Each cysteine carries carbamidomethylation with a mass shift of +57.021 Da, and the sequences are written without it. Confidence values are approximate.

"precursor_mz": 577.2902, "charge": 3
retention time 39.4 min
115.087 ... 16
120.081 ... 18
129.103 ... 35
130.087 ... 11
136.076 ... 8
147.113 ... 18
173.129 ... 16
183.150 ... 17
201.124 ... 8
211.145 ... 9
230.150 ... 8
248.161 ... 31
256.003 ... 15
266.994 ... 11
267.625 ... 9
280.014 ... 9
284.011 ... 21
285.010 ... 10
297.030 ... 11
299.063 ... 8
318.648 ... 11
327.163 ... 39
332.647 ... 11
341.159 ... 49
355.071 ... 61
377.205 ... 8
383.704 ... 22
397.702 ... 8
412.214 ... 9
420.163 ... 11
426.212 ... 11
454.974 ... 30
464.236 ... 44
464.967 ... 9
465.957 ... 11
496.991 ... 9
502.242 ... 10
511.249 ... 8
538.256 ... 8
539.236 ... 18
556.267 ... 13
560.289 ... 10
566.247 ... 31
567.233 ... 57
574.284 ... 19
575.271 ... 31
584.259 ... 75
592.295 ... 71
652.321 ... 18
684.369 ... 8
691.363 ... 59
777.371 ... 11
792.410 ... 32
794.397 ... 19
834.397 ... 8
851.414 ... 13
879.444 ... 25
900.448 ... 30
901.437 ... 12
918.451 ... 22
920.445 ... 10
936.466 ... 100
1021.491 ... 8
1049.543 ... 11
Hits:
1) QNHGFPLGSTVQSETK	99%
Chemical formula: C74H116N22O26; Calculated monoisotopic mass: 1728.8431 Da; Backbone bonds with an ion: 11 of 15; Organism: Homo sapiens
Annotation:
115.087 ... 16 unknown
120.081 ... 18 imm(F)
129.103 ... 35 y1-H2O
130.087 ... 11 y1-NH3
136.076 ... 8 unknown
147.113 ... 18 y1
173.129 ... 16 int(TV-CO)
183.150 ... 17 int(PL-CO)
201.124 ... 8 int(TV)
211.145 ... 9 int(PL)
230.150 ... 8 y2-H2O
248.161 ... 31 y2
256.003 ... 15 unknown
266.994 ... 11 unknown
267.625 ... 9 unknown
280.014 ... 9 unknown
284.011 ... 21 unknown
285.010 ... 10 unknown
297.030 ... 11 unknown
299.063 ... 8 unknown
318.648 ... 11 unknown
327.163 ... 39 unknown
332.647 ... 11 b6-NH3++
341.159 ... 49 b6++
355.071 ... 61 unknown
377.205 ... 8 y3
383.704 ... 22 unknown
397.702 ... 8 b7++
412.214 ... 9 unknown
420.163 ... 11 b4-NH3
426.212 ... 11 b8++
454.974 ... 30 unknown
464.236 ... 44 y4
464.967 ... 9 unknown
465.957 ... 11 unknown
496.991 ... 9 unknown
502.242 ... 10 unknown
511.249 ... 8 b10-H2O++
538.256 ... 8 unknown
539.236 ... 18 unknown
556.267 ... 13 a5
560.289 ... 10 unknown
566.247 ... 31 b5-H2O
567.233 ... 57 b5-NH3
574.284 ... 19 y5-H2O
575.271 ... 31 y5-NH3
584.259 ... 75 b5
592.295 ... 71 y5
652.321 ... 18 unknown
684.369 ... 8 unknown
691.363 ... 59 y6
777.371 ... 11 b7-NH3
792.410 ... 32 y7
794.397 ... 19 b7
834.397 ... 8 b8-NH3
851.414 ... 13 b8
879.444 ... 25 y8
900.448 ... 30 unknown
901.437 ... 12 unknown
918.451 ... 22 y9-H2O
920.445 ... 10 b9-H2O
936.466 ... 100 y9
1021.491 ... 8 b10-H2O
1049.543 ... 11 y10

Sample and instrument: In terms of species, the sample is from Homo sapiens. Fragmentation type: HCD.